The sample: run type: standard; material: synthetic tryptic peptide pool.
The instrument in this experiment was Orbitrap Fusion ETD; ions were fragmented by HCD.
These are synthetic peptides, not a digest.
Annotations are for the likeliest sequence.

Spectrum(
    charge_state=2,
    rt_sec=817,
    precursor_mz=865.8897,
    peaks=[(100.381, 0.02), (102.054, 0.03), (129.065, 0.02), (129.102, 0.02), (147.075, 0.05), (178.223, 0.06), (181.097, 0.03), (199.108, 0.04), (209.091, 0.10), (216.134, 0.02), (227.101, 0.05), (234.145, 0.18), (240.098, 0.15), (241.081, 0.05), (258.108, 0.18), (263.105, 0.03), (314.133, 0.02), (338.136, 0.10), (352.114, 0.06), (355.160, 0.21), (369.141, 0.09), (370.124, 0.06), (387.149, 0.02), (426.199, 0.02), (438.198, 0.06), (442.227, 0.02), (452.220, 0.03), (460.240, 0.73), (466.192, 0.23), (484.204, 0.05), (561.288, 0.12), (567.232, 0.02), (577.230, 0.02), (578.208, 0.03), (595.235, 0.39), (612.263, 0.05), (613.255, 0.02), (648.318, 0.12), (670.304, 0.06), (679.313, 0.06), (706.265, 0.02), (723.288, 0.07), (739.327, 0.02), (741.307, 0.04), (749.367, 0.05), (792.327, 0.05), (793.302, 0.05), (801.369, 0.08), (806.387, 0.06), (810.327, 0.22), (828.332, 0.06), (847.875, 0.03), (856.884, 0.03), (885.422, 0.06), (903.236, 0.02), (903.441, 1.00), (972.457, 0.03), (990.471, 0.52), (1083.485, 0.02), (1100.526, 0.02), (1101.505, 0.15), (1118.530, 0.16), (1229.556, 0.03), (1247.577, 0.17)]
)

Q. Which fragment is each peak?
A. 102.054 (a1), 129.102 (y1-H2O), 199.108 (a2), 209.091 (b2-H2O), 216.134 (y2-H2O), 227.101 (b2), 234.145 (y2), 240.098 (EQ-H2O internal), 258.108 (EQ internal), 314.133 (PES internal), 338.136 (b3-H2O), 355.160 (PEQ internal), 369.141 (EQE-H2O internal), 387.149 (EQE internal), 442.227 (y4-H2O), 452.220 (y9²⁺), 460.240 (y4), 466.192 (b4-H2O), 484.204 (b4), 561.288 (y5), 595.235 (b5-H2O), 612.263 (PEQEQ internal), 648.318 (y6), 679.313 (y13-H2O²⁺), 723.288 (b6-H2O), 741.307 (b6), 749.367 (y7), 801.369 (y15²⁺), 806.387 (y8), 810.327 (b7-H2O), 828.332 (b7), 856.884 (prec-H2O²⁺), 885.422 (y9-H2O), 903.441 (y9), 972.457 (y10-H2O), 990.471 (y10), 1100.526 (y11-H2O), 1101.505 (y11-NH3), 1118.530 (y11), 1229.556 (y12-H2O), 1247.577 (y12)

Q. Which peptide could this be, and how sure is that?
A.
- EPEQEQSPGTSTPESK 99%

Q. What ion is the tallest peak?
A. m/z 903.441 = y9; the last 9 residues (PGTSTPESK), charge 1+.

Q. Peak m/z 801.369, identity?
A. m/z 801.369 represents y15²⁺, namely the last 15 residues (PEQEQSPGTSTPESK), charge 2+.